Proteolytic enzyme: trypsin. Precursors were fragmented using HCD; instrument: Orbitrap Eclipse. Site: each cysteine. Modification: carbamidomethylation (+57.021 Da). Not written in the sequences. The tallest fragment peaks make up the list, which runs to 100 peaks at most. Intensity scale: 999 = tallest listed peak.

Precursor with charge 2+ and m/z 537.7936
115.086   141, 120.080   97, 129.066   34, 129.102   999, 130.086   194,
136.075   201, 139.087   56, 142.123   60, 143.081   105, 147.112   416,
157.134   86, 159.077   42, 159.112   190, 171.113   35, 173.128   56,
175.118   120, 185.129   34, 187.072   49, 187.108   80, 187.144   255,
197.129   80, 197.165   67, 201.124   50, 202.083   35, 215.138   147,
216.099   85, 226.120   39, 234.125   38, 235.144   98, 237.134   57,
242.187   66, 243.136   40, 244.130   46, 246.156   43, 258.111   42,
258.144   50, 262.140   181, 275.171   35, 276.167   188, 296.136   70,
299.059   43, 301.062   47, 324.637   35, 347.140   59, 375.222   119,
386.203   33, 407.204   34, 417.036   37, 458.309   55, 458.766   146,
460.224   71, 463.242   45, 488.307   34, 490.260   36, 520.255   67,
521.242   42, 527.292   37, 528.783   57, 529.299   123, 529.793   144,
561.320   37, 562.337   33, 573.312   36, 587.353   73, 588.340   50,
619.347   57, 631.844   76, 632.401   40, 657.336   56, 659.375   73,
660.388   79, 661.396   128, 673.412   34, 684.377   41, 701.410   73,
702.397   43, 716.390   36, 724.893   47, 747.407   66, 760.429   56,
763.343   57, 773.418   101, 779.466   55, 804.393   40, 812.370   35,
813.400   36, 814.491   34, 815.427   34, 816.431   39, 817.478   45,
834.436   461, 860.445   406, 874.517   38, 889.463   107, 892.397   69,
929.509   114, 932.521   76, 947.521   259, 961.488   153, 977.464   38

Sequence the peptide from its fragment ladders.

For the precursor at m/z 537.7936 in charge state 2+, the neutral mass is 1073.573 Da.

y ions in order from the C-terminus, measured from water plus a proton (19.018):
y1 175.118: +156.100 = R
y2 246.156: +71.038 = A
y4 458.309: +212.153 = a gap that could be L/I + V
y5 587.353: +129.044 = E
y6 716.390: +129.037 = E
y7 773.418: +57.028 = G
y8 860.445: +87.027 = S
y9 961.488: +101.043 = T
From the last y ion to the whole peptide (MH+): 113.09 = L/I

Partial sequence: LTSGEE[gap 212.153]AR. Mass does not tell L from I, so L stands for either.

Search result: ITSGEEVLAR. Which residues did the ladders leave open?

212.153 = VL (calculated 212.152)
The whole peptide comes to 1073.572 Da, against 1073.573 measured.

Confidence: confident
Peak identities:
175.12,y1
187.14,a2
197.13,b2-H2O
215.14,b2
246.16,y2
458.31,y4
528.78,p-H2O++
587.35,y5
716.39,y6
773.42,y7
860.45,y8
961.49,y9
Looks chimeric with: KLSQMILDK, 2+, precursor 538.31. Ions: y1 147.11, b2 242.19, y2 262.14, y3 375.22, y4 488.31, y5 619.35, y6 747.41, y7 834.44, b8 929.51, y8 947.52